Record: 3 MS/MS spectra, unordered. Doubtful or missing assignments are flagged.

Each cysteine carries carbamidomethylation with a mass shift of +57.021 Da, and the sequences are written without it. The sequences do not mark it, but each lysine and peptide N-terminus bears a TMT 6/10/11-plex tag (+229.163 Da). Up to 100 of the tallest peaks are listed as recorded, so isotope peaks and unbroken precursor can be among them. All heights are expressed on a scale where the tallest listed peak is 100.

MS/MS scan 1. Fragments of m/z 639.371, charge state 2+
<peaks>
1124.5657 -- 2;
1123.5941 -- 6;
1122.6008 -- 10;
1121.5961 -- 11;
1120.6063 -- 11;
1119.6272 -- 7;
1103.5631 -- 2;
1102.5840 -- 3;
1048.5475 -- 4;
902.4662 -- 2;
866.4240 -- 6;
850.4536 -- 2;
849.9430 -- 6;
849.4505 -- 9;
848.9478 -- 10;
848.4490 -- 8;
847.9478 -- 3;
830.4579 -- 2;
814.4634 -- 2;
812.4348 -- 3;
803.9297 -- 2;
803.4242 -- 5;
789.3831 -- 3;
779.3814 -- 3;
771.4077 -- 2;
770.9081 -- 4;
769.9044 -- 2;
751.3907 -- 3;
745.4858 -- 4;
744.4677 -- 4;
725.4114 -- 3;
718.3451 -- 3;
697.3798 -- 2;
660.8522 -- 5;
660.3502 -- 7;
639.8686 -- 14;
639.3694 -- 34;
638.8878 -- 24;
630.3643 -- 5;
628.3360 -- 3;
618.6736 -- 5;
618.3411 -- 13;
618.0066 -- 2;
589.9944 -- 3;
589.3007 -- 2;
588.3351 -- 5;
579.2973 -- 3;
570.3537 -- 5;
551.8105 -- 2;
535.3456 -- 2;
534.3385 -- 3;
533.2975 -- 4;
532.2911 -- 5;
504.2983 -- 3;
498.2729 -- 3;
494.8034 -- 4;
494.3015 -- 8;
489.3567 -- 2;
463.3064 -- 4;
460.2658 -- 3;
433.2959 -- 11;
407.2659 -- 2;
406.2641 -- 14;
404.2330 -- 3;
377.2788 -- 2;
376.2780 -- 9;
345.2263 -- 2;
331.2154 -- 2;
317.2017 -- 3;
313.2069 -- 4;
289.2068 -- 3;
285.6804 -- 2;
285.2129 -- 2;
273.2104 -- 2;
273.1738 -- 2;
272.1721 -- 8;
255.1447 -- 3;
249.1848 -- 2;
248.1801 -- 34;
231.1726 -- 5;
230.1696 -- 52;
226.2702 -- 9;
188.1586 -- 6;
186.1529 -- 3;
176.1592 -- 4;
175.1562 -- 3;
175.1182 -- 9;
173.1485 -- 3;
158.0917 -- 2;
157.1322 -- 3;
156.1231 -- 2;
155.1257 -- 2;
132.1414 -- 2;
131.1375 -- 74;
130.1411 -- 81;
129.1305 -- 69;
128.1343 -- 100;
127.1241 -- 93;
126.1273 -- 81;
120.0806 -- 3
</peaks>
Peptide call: TEEEALK
Confidence: 40%
Other possibilities: none of these, probability 60%
Peak identities:
m/z 376.28: y1
m/z 489.36: y2
m/z 345.23: y4(2+)
m/z 331.22: b1
m/z 460.27: b2
m/z 589.30: b3
m/z 718.35: b4
m/z 789.38: b5
m/z 902.47: b6
m/z 630.36: precursor-18(2+)
m/z 639.37: precursor(2+)
m/z 230.17: cleaved tag
m/z 126.13: tag reporter
m/z 127.12: tag reporter
m/z 128.13: tag reporter
m/z 129.13: tag reporter
m/z 130.14: tag reporter
m/z 131.14: tag reporter
m/z 132.14: tag reporter+i
m/z 231.17: cleaved tag+i
m/z 377.28: y1+i
m/z 639.87: precursor(2+)+i

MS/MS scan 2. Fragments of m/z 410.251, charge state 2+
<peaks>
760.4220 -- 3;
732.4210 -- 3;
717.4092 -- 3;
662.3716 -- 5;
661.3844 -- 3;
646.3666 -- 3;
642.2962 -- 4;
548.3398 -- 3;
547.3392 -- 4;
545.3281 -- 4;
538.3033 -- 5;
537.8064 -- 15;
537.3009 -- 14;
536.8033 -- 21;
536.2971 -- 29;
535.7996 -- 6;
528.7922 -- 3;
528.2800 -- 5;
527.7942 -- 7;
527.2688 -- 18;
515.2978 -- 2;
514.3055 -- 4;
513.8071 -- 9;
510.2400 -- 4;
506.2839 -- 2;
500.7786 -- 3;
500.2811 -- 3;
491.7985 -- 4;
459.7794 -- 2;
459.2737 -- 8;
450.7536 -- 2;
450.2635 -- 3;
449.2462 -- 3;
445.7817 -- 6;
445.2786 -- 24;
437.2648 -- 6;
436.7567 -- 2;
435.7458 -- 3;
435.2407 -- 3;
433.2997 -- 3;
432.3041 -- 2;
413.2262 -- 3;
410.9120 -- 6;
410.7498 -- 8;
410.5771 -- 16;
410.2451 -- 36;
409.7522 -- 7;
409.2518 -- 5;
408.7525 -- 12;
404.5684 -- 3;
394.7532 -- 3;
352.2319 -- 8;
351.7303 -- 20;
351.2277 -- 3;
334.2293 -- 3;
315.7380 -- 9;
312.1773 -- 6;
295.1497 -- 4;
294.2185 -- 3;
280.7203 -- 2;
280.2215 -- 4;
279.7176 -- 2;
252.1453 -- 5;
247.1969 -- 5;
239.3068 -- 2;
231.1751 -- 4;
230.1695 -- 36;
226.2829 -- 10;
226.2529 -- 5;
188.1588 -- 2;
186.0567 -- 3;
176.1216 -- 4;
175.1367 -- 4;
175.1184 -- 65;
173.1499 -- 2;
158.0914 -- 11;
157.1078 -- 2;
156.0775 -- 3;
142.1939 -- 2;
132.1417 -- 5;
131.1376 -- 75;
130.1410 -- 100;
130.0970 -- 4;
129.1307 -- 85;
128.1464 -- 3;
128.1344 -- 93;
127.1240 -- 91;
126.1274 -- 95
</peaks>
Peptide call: no confident match

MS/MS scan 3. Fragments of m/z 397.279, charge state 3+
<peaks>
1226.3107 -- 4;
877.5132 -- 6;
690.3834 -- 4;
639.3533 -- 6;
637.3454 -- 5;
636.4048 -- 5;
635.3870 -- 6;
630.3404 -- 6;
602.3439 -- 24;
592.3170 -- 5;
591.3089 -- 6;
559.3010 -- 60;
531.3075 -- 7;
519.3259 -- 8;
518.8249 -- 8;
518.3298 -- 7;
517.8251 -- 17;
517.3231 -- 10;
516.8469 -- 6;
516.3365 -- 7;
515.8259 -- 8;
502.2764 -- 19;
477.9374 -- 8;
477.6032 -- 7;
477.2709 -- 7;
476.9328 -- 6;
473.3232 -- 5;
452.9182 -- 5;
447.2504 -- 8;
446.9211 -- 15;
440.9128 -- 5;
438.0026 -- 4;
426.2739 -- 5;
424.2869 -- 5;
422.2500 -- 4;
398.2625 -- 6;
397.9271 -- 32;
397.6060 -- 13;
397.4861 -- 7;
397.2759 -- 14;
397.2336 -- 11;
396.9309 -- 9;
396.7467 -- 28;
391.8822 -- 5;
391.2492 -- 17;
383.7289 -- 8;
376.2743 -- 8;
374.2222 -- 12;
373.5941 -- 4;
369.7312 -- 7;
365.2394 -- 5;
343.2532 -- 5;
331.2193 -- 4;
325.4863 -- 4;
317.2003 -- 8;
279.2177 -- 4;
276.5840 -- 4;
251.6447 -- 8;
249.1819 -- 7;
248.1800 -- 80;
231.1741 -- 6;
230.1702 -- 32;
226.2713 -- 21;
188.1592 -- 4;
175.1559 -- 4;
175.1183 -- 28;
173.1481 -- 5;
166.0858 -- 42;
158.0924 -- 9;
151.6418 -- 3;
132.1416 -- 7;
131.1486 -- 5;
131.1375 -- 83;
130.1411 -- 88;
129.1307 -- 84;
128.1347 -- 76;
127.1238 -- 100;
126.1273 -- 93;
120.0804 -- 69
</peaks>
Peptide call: no reliable match

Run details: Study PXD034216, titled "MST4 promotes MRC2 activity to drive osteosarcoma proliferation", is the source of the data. Sample origin: Homo sapiens. Conditions of this sample: strain: SaOS-2; material: osteosarcoma cells; tmt mix: MST4 overexpression and empty vector control, three replicates each. Digestion was done with trypsin. Setup: Orbitrap Fusion, HCD.